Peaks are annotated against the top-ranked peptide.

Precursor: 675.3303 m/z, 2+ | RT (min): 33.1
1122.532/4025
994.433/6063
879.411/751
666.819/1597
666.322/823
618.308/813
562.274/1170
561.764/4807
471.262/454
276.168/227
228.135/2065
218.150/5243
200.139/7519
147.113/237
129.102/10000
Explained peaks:
147.113  y(1) +K
218.150  y(2) +A
879.411  y(9)
994.433  y(10) +D
1122.532  y(11) +K
561.764  y(11)^2
618.308  y(12)^2 +L
228.135  b(2) +NL
471.262  b(4) +KD
129.102  y(1)-H2O
200.139  a(2)
666.322  prec-H2O^2
666.819  prec-NH3^2
Peptide call: NLKDGTESATDAK
ID confidence: confident, 99%
Elemental formula: C54H92N16O24; Share of listed intensity explained: 97%; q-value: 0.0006; Source protein: Probable malate:quinone oxidoreductase 2 (mqo2, Q88NF9); Protein positions: 229-241; Order taken from the database: G5-D11

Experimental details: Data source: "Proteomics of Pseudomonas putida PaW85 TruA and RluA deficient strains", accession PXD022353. This sample is of Pseudomonas putida KT2440 origin. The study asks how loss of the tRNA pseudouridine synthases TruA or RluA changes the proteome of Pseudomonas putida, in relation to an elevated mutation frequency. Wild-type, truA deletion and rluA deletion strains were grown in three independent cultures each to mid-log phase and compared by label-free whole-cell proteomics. The sample: strain: PaW85 (KT2440 isogenic); material: whole cells; genotype: rluA deletion; medium: M9 glucose + casamino acids; time: mid-log phase. For digestion, trypsin was used. The spectra were recorded on LTQ Orbitrap XL.